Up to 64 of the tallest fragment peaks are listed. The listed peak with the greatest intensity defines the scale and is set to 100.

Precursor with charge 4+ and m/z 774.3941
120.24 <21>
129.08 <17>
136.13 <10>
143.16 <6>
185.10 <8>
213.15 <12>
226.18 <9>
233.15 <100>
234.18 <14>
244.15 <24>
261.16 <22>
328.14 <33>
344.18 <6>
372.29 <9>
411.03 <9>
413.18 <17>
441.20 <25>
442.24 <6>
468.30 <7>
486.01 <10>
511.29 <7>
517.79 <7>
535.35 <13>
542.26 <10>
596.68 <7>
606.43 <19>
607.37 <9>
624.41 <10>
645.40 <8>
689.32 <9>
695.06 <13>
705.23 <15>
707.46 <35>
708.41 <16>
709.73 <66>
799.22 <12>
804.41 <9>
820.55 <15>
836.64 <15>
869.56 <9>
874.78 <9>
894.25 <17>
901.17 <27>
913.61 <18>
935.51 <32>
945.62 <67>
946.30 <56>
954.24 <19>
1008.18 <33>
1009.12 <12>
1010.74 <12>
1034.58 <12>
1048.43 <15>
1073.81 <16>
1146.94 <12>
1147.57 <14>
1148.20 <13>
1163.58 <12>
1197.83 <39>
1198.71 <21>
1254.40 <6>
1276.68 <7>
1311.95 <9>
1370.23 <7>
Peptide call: FIPDDITFDDEPKDVALEVDLTAYKPK (confidence 99%)
Mods: none; Calculated mass: 3093.5434 Da; Matched intensity: 53%; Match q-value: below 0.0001; From protein: ESF1 homolog (Esf1, Q3V1V3); Position in protein: 463-489; Neutral mass: 3093.547 Da; Order taken from the database: F1-I2, P3-D4, D9-E11, P12-A16, P26-K27
Identified fragments: 233.15 (a(2)); 945.62 (y(25)(3+)); 1197.83 (y(21)(2+)); 707.46 (y(6)); 935.51 (y(8)); 901.17 (b(16)-H2O(2+)); 244.15 (y(2)); 261.16 (b(2)); 606.43 (y(5)); 129.08 (y(1)-H2O); 894.25 (y(16)(2+)); 1073.81 (y(19)(2+)); 708.41 (y(6) M+1); 820.55 (y(7)); 836.64 (y(15)-H2O(2+) or y(22)(3+)); 1147.57 (y(20)(2+)); 535.35 (y(4)); 1034.58 (y(9)); 1163.58 (y(10)); 136.13 (imm(Y)); 372.29 (y(3)); 226.18 (y(2)-H2O); 874.78 (b(15)(2+) or y(23)(3+)); 411.03 (y(7)(2+)); 1311.95 (y(23)(2+)); 607.37 (y(5) M+1); 596.68 (y(16)(3+)); 517.79 (y(9)(2+)); 468.30 (y(8)(2+)); 1276.68 (y(11)); 1254.40 (y(22)(2+))

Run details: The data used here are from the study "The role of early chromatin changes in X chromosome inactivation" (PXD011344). Species sampled: Mus musculus. Recorded for this sample: strain: TX1072 female embryonic stem cell line or derived clone; material: embryonic stem cell nuclear extract; extract: anti-FLAG immunoprecipitation, on-bead digest. The digesting enzyme was trypsin. How were the spectra acquired? On Orbitrap Fusion, using HCD. Fragment masses are of low resolution, good to about 0.5 m/z.